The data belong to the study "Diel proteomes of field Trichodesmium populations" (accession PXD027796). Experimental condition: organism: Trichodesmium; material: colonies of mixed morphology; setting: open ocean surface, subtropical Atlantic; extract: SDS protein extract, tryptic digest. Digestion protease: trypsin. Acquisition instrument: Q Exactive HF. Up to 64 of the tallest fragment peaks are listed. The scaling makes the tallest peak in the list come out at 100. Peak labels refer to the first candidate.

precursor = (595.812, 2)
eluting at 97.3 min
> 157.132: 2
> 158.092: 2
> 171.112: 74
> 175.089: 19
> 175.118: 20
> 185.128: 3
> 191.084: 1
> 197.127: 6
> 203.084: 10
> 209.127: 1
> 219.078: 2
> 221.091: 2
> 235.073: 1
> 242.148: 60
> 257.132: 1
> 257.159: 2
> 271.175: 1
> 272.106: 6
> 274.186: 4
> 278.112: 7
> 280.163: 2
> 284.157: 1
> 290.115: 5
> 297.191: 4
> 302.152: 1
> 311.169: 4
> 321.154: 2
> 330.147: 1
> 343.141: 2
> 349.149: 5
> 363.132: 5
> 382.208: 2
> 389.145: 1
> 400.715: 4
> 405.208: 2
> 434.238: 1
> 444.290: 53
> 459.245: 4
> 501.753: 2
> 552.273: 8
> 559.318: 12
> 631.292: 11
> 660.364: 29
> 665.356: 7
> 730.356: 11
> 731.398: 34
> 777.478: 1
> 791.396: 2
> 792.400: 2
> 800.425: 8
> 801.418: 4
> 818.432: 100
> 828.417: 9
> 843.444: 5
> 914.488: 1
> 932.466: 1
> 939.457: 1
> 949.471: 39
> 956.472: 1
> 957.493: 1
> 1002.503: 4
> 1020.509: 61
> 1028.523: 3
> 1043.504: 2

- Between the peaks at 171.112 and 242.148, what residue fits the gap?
  The gap comes to 71.036. The residue that fits is alanine (A), residue mass 71.037.

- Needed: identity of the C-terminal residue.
  Arginine, i.e. R.

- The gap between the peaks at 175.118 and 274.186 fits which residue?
  The peaks are 99.068 apart, matching valine (V) with residue mass 99.068.

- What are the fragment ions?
    818.432 y(8)
  171.112 b(2)
  1020.509 y(10)
  242.148 b(3)
  444.290 y(4)
  949.471 y(9)
  731.398 y(7)
  660.364 y(6)
  175.118 y(1)
  175.089 internal AM-CO
  559.318 y(5)
  203.084 internal AM
  800.425 y(8)-H2O
  272.106 internal AMS-H2O
  290.115 internal AMS
  1002.503 y(10)-H2O
  400.715 y(8)-H2O++
  274.186 y(2)
  257.159 y(2)-NH3
  158.092 y(1)-NH3
  219.078 internal MS
  501.753 y(10)-H2O++
  191.084 internal MS-CO
  302.152 internal VAM

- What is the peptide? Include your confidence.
  AVAMSATDGLVR (confidence 99%)

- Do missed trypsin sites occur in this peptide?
  Zero.

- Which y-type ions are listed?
  y1, y2, y4, y5, y6, y7, y8, y9 and y10.

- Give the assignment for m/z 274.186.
  What appears at m/z 274.186 is y(2), namely the last 2 residues (VR), charge 1+.